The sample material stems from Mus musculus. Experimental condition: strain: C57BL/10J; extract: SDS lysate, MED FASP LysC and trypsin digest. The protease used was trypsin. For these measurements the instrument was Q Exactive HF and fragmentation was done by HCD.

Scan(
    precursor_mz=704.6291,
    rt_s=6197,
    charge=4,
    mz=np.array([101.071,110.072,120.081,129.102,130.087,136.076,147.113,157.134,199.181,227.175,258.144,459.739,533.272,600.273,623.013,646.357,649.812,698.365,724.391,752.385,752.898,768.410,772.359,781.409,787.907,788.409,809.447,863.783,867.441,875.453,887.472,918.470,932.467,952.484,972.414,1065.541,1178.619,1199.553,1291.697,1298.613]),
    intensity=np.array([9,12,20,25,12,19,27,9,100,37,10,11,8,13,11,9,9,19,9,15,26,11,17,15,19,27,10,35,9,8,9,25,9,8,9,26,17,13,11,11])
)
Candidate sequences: {"LLTADDRVNPCIGGVILFHETLYQK": "90%"}
PTMs: none
Chemical formula: C127H203N33O37S
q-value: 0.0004
Observed mass: 2814.487 Da
Termini: one end was not made by the enzyme
Stretches of unproven order: T3-C11, I12-G13, G14-V15, E20-Q24
Peak labels:
199.181 → a_2
227.175 → b_2
863.783 → y_23^3+
147.113 → y_1
1065.541 → y_8
129.102 → y_1-H2O
918.470 → y_7
120.081 → immonium F
136.076 → immonium Y
1178.619 → y_9
781.409 → y_6
110.072 → immonium H
130.087 → y_1-NH3
459.739 → y_7^2+
1291.697 → y_10
258.144 → y_2-NH3
809.447 → y_14^2+
646.357 → y_10^2+
724.391 → y_12^2+
101.071 → immonium Q
533.272 → y_8^2+